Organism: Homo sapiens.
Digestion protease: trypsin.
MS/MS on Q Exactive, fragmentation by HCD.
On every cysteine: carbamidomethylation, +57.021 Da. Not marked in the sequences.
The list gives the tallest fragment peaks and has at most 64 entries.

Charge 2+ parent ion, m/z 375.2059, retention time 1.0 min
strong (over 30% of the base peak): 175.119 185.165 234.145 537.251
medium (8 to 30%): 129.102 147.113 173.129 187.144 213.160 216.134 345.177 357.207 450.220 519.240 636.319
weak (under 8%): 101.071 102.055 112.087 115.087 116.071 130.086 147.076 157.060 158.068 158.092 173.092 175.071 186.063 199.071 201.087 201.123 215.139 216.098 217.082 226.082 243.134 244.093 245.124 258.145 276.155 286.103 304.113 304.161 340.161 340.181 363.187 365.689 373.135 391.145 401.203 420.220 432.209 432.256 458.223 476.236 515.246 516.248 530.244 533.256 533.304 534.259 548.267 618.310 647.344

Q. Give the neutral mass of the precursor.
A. It comes to 748.397 Da, via (m/z − 1.00728) × 2.

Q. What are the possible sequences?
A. LVSSESK
Assignment confidence: almost certain, 99%

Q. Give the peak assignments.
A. 147.113: y1, 234.145: y2, 363.187: y3, 450.220: y4, 537.251: y5, 636.319: y6, 213.160: b2, 129.102: y1-H2O, 130.086: y1-NH3, 216.134: y2-H2O, 345.177: y3-H2O, 432.209: y4-H2O, 519.240: y5-H2O, 618.310: y6-H2O, 185.165: a2, 147.076: SS-CO internal, 157.060: SS-H2O internal, 175.071: SS internal, 199.071: SE-H2O internal, 217.082: SE internal, 286.103: SSE-H2O internal, 304.113: SSE internal, 391.145: SSES internal, 102.055: immonium E

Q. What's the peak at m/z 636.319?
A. That's y6 at m/z 636.319, in other words the last 6 residues (VSSESK), charge 1+.

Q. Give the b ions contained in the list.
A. b2.

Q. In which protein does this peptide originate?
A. Wolframin (WFS1, O76024), residues 233 to 239.

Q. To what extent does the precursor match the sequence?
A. m/z (calc) = 375.2056; error = +0.8 ppm.